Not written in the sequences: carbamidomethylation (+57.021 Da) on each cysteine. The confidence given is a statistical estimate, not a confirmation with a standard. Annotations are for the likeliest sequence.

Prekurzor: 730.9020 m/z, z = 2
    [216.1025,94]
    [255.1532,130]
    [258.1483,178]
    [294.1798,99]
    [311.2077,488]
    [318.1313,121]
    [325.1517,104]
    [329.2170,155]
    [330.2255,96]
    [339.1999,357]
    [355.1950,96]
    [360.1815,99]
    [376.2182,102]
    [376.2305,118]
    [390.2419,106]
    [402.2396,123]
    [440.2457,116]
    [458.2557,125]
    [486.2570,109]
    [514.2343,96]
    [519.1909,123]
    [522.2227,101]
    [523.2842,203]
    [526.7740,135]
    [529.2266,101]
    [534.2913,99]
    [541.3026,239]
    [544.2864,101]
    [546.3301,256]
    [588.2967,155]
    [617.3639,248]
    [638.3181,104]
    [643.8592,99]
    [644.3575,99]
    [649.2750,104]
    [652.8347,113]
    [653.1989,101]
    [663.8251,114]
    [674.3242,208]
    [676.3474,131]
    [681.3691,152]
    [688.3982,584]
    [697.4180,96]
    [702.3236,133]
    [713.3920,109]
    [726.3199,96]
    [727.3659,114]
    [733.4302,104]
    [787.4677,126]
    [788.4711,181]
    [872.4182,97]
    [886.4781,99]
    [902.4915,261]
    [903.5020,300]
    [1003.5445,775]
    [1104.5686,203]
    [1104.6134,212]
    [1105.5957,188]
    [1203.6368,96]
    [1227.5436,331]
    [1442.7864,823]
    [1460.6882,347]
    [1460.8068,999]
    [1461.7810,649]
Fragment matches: [(258.1483, "b3"), (318.1313, "int(TTD)"), (339.1999, "b4-H2O"), (376.2182, "y4"), (440.2457, "b5-H2O"), (458.2557, "b5"), (541.3026, "b6-H2O"), (544.2864, "y12-NH3++"), (546.3301, "y6"), (617.3639, "y7"), (643.8592, "y14-H2O++"), (644.3575, "y14-H2O++ 13C"), (674.3242, "b7"), (681.3691, "y15++"), (688.3982, "y8"), (787.4677, "y9"), (902.4915, "y10"), (903.5020, "y10 13C"), (1003.5445, "y11"), (1104.5686, "y12"), (1203.6368, "y13")]
Sequence: VGTVTTDVAAAVAASK
How sure: firm, 99%
PTMs: none
Elemental formula: C62H109N17O23
Calculated monoisotopic mass: 1459.7882 Da
Error: +0.8 ppm
Explained intensity: 37%
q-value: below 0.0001
Protein: Large ribosomal subunit protein uL1 (rplA, Q57CP5)
Protein positions: 142-157

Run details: Material from Brucella abortus was analysed. Proteolysis: trypsin. For these measurements the instrument was timsTOF Pro.